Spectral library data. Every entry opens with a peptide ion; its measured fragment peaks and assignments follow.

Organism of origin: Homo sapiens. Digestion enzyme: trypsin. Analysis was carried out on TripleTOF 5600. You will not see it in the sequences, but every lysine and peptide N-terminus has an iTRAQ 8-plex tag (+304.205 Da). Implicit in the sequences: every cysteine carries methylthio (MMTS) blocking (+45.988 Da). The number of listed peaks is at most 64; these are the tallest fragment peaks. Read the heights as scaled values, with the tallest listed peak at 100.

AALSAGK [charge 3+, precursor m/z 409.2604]
102.057 (4)
104.054 (4)
129.067 (4) [int(AG)]
129.103 (4)
130.087 (4)
131.083 (11) [int(SA-CO)]
139.087 (4)
141.098 (12)
143.103 (16)
145.106 (15)
147.109 (10)
149.116 (5)
153.109 (18)
158.087 (4)
159.078 (5) [int(SA)]
160.096 (3)
161.110 (3)
163.110 (4)
175.120 (4)
183.113 (5)
188.154 (3)
201.183 (43)
203.184 (13)
205.190 (9)
215.120 (4)
217.083 (2)
219.194 (20)
221.195 (5)
223.204 (3)
254.149 (4)
290.153 (4)
304.229 (9)
305.213 (17) [tag ion]
348.250 (4) [a1]
374.234 (11)
375.250 (7)
376.248 (100) [b1]
392.242 (7)
418.294 (12)
419.288 (8) [a2]
433.278 (5)
434.256 (12)
446.288 (3)
447.284 (54) [b2]
451.314 (39) [y1]
463.320 (3)
473.303 (4)
489.330 (4)
491.307 (8) [y2-NH3]
504.305 (11)
508.334 (64) [y2]
522.352 (8)
532.370 (4) [a3]
538.354 (4)
548.367 (3)
558.355 (4)
560.369 (13) [b3]
579.385 (7) [y3]
592.318 (3)
606.299 (5)
629.388 (15) [b4-H2O]
647.405 (3) [b4]
660.330 (2)
666.407 (5) [y4]
Estimated confidence: 99%